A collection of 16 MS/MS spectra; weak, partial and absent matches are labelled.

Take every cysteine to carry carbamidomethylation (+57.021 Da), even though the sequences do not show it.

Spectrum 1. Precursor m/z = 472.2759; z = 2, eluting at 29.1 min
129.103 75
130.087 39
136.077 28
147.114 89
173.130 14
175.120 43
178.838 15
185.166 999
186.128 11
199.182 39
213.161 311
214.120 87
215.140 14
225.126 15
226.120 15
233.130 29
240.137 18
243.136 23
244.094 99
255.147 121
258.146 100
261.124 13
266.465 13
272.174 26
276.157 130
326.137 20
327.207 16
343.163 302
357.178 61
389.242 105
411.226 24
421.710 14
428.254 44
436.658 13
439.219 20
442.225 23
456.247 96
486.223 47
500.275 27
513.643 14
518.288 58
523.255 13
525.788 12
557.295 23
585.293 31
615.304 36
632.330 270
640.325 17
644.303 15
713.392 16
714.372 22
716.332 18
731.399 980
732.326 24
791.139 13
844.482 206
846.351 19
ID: VIVNEIEK
How sure: almost certain, 99%
Not ruled out: none
Modifications: none
Identified fragments: a2 = 185.166; y6 = 731.399; b2 = 213.161; int VNE = 343.163; y5 = 632.330; y7 = 844.482; y2 = 276.157; y3 = 389.242; y2-H2O = 258.146; int NE = 244.094; int IVNE = 456.247; y1 = 147.114; int VN = 214.120; y1-H2O = 129.103; int NEI = 357.178; y4 = 518.288; int NEIE = 486.223; y1-NH3 = 130.087; y5-NH3 = 615.304; y4-H2O = 500.275; int EI = 243.136; y6-NH3 = 714.372; int IVN = 327.207; y6-H2O = 713.392; int EI-H2O = 225.126; int EI-CO = 215.140

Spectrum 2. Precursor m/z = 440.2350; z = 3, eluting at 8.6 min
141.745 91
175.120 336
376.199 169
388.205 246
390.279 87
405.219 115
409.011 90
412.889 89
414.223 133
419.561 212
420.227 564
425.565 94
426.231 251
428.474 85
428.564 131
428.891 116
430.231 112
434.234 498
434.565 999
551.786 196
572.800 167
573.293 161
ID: no confident match

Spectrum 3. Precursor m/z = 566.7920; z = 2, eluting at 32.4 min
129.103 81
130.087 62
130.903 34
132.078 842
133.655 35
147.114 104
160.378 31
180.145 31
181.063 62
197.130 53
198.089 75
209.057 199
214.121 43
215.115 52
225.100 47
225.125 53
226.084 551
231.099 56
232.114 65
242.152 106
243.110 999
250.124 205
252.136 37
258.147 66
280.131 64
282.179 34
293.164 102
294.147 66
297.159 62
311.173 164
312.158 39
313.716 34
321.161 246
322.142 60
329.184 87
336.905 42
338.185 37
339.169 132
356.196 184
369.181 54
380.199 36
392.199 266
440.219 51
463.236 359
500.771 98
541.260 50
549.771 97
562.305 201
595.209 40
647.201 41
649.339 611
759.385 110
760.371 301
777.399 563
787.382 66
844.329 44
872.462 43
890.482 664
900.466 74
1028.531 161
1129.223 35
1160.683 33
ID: no peptide assigned

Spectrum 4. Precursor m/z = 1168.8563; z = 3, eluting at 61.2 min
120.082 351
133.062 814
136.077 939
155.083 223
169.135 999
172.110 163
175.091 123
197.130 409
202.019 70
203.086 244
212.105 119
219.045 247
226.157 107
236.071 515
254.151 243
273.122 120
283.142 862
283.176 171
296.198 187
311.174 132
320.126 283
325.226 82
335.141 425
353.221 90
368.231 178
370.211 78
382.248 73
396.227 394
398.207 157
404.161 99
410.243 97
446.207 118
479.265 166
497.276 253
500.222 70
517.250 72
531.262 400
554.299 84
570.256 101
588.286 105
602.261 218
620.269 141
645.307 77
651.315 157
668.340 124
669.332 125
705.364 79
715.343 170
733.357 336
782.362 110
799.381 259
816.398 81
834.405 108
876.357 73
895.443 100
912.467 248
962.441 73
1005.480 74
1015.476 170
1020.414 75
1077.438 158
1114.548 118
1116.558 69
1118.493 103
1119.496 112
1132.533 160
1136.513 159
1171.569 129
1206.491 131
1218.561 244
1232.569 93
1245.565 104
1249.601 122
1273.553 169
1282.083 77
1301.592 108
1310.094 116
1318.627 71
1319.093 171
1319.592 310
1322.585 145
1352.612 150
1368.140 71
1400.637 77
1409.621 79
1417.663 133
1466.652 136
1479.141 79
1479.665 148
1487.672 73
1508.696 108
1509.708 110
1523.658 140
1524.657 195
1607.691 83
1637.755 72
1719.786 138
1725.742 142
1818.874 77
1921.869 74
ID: unidentified

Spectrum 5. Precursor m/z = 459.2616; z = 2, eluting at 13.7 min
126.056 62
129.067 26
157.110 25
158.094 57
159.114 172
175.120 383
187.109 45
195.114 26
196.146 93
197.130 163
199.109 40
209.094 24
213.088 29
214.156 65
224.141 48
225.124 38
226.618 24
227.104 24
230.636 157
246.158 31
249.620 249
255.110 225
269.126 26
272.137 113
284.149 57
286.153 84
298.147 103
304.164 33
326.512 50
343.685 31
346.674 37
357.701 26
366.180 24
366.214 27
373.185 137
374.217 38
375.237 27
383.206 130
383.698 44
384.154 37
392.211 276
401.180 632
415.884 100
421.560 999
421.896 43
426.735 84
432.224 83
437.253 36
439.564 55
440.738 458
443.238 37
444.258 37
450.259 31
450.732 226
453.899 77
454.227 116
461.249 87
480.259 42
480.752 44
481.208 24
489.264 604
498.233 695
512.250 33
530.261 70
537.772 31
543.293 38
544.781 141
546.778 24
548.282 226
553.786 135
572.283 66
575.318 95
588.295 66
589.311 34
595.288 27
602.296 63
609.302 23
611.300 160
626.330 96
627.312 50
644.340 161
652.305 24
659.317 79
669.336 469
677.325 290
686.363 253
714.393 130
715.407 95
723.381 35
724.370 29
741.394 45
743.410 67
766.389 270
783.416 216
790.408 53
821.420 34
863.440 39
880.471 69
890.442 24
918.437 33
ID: SVRAETVR
How sure: about even, 55%
Not ruled out: none
Identified fragments: y1 = 175.120; a2 = 159.114; b6 = 644.340; y6-NH3 = 714.393; b6-H2O = 626.330; y5 = 575.318; b7 = 743.410; y1-NH3 = 158.094; b6-NH3 = 627.312; b2 = 187.109; b5 = 543.293; precursor-H2O(2+) = 450.259; y3 = 375.237; y6(2+) = 366.214; y6-NH3(2+) = 357.701; y1-H2O = 157.110

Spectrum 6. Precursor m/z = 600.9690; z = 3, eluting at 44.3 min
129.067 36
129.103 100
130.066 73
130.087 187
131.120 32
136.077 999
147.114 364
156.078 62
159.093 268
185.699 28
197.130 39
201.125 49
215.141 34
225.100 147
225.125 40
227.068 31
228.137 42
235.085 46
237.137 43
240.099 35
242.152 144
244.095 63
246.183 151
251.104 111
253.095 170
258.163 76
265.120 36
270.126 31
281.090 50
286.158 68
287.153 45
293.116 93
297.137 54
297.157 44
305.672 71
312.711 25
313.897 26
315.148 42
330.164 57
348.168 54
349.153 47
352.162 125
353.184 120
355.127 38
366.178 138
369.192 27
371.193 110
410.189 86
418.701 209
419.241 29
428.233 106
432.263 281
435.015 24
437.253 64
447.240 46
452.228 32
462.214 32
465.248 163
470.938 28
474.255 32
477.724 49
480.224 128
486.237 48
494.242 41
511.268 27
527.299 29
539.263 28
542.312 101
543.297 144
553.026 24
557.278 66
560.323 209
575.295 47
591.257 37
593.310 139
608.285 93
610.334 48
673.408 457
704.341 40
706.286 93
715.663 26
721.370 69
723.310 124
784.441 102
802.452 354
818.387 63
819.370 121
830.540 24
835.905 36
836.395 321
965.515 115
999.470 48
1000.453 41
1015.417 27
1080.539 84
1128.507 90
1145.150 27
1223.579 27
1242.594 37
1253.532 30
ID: none found

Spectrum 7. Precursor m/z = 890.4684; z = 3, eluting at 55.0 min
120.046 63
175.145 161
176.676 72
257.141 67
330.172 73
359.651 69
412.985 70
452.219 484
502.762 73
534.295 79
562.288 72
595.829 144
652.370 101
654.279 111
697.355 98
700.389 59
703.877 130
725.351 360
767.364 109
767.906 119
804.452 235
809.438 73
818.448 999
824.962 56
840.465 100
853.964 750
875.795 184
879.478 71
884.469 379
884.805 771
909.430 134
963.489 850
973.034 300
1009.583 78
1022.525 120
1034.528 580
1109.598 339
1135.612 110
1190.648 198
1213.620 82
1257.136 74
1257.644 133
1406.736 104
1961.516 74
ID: unknown

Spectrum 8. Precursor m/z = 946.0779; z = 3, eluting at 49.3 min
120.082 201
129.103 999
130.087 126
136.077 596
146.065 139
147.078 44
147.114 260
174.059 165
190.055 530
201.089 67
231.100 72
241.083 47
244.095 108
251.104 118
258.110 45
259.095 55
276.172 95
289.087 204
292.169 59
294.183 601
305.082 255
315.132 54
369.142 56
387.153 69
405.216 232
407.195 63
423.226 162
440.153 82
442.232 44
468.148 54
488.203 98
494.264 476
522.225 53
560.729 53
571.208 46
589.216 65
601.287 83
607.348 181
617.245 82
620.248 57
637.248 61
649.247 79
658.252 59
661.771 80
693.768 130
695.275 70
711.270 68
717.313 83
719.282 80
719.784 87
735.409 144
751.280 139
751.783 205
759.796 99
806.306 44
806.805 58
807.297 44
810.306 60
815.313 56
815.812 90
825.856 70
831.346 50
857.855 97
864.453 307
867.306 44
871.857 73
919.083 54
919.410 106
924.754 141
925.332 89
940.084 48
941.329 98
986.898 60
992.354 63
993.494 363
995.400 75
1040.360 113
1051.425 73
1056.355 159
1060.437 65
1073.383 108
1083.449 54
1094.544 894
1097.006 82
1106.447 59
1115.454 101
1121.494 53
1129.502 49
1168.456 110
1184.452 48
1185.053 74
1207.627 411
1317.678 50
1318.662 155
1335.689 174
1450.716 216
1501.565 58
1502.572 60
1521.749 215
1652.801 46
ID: no reliable match

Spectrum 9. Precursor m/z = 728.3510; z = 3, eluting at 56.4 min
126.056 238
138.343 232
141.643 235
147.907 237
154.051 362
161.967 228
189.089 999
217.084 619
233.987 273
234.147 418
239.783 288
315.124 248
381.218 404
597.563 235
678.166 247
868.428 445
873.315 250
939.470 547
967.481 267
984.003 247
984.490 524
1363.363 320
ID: no peptide assigned

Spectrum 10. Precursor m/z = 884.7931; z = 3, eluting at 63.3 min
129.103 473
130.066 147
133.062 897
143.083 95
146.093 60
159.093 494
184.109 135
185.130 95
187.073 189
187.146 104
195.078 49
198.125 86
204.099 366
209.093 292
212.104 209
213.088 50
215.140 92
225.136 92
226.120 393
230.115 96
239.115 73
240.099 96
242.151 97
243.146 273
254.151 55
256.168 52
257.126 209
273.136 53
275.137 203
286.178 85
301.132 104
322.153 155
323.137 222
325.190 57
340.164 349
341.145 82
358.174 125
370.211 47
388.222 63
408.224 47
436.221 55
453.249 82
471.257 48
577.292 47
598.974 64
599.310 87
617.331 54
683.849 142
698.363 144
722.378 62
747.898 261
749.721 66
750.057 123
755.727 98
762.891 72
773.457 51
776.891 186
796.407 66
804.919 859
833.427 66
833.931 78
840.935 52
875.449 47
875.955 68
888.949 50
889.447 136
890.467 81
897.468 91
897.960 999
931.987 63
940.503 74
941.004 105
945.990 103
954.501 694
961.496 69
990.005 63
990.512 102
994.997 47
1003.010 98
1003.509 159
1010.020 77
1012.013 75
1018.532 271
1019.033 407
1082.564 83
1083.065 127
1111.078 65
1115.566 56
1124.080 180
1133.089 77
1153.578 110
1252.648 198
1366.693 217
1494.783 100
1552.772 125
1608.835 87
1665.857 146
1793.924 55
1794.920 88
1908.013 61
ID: no peptide assigned

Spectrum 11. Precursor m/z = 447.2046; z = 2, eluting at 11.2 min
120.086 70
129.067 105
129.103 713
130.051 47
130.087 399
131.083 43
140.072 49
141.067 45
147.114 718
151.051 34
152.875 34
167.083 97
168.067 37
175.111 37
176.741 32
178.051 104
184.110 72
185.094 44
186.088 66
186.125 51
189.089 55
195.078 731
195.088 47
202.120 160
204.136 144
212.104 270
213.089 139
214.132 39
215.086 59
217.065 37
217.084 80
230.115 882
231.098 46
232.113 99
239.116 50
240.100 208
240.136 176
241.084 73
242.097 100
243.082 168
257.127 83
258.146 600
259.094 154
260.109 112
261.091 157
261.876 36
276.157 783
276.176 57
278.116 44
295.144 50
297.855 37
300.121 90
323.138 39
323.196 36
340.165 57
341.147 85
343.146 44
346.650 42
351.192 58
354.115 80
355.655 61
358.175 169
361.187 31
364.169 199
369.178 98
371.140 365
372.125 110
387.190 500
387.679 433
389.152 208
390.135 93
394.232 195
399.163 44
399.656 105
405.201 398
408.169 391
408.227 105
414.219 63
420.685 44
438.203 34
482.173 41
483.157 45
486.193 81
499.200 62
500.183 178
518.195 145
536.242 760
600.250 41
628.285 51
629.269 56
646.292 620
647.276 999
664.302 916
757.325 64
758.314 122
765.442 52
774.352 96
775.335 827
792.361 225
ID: TQQMEEK
How sure: almost certain, 98%
Not ruled out: none
Modifications: none
Identified fragments: y5-NH3 = 647.276; y5 = 664.302; b2 = 230.115; y6-NH3 = 775.335; y2 = 276.157; y4 = 536.242; y1 = 147.114; y1-H2O = 129.103; y5-H2O = 646.292; y2-H2O = 258.146; y3-H2O = 387.190; y6-H2O(2+) = 387.679; y1-NH3 = 130.087; y3 = 405.201; int QME-H2O = 371.140; b2-H2O = 212.104; y6 = 792.361; int QME = 389.152; b3 = 358.175; int ME-H2O = 243.082; a2 = 202.120; int ME = 261.091; int EE = 259.094; int QMEE = 518.195; b2-NH3 = 213.089; y4-NH3(2+) = 260.109; int MEE-H2O = 372.125; y6-H2O = 774.352; int MEE = 390.135; b3-NH3 = 341.147; int QQ = 257.127; int EE-H2O = 241.084; b3-H2O = 340.165; int EE-CO = 231.098; b5-H2O = 600.250; precursor-H2O(2+) = 438.203

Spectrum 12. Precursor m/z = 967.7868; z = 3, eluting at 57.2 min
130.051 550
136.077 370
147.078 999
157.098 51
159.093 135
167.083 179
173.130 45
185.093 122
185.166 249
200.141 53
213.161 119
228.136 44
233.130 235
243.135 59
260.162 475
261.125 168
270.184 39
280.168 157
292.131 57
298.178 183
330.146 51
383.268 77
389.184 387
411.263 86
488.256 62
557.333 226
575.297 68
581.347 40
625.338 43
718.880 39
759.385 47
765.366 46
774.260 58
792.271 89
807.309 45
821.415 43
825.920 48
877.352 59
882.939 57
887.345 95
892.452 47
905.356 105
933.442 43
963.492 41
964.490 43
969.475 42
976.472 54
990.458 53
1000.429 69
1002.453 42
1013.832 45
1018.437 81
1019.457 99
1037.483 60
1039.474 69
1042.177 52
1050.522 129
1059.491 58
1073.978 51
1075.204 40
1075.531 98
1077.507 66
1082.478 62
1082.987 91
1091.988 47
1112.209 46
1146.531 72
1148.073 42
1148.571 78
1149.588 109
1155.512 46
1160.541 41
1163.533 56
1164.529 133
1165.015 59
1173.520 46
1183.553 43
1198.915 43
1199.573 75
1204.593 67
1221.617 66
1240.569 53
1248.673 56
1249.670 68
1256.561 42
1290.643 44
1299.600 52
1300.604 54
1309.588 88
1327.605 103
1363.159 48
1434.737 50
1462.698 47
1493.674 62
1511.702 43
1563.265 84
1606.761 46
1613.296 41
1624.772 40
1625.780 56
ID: unknown

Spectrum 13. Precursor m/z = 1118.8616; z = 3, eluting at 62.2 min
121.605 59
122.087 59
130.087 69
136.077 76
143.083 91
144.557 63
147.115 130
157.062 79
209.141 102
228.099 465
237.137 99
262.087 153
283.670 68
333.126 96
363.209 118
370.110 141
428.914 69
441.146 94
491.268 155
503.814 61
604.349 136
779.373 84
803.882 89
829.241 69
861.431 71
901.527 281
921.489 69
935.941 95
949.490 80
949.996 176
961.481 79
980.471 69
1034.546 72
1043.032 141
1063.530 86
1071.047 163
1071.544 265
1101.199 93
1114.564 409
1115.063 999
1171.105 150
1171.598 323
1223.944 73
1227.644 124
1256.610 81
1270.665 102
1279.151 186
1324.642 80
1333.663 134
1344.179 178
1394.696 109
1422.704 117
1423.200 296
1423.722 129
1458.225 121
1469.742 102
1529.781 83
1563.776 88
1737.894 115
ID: no peptide assigned

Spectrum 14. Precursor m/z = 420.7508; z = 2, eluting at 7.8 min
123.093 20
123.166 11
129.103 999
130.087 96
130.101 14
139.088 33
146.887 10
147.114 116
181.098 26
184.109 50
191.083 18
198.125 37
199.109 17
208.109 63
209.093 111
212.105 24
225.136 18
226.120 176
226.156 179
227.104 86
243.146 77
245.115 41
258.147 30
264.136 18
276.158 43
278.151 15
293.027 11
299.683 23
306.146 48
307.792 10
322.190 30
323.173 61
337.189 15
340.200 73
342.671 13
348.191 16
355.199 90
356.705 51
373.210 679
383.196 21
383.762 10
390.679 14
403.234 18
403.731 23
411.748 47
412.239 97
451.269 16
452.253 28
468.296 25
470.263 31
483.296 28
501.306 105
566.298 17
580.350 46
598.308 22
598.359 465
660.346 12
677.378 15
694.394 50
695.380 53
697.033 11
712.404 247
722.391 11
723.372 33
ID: KNPKPEK
How sure: highly likely, 90%
Not ruled out: none
Modifications: none
Identified fragments: y1-H2O = 129.103; y3 = 373.210; y5 = 598.359; y6 = 712.404; int PK = 226.156; b2-NH3 = 226.120; y1 = 147.114; int PE-H2O = 209.093; y4 = 501.306; precursor-NH3(2+) = 412.239; y1-NH3 = 130.087; y3-H2O = 355.199; int PE = 227.104; b2 = 243.146; b3 = 340.200; b3-NH3 = 323.173; y6-NH3 = 695.380; y6(2+) = 356.705; int NP-CO = 184.109; b6 = 694.394; precursor-H2O(2+) = 411.748; y5-H2O = 580.350; y2 = 276.158; b3-H2O = 322.190; y2-H2O = 258.147; y4-H2O = 483.296; int PKPE = 452.253; b4 = 468.296; int NP = 212.105; y5(2+) = 299.683; b2-H2O = 225.136; int PE-CO = 199.109; b4-NH3 = 451.269; y6-NH3(2+) = 348.191

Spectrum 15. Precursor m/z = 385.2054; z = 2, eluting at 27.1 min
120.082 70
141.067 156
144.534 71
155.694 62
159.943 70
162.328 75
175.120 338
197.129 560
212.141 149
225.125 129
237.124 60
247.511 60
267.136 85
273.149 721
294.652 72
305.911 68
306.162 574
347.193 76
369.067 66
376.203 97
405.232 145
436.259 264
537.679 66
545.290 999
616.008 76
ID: none found

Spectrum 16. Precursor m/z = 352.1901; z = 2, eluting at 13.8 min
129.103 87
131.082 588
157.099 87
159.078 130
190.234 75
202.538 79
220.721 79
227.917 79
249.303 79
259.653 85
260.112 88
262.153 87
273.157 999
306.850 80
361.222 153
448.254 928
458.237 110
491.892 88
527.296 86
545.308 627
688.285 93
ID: SAPSVSR
How sure: more likely than not, 80%
Not ruled out: none
Identified fragments: y5(2+) = 273.157; y4 = 448.254; y5 = 545.308; a2 = 131.082; y3 = 361.222; b2 = 159.078; y2 = 262.153; y5-H2O = 527.296

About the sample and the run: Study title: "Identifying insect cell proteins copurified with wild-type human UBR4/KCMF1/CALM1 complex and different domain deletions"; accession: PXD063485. Biological source: Trichoplusia ni. Conditions of this sample: strain: High Five cells; material: purified recombinant human UBR4/KCMF1/CALM1 complex with copurified insect proteins; extract: HisTrap affinity and size-exclusion purification. The protein sample was treated with trypsin for digestion. How were the spectra acquired? On Orbitrap Exploris 480, using HCD.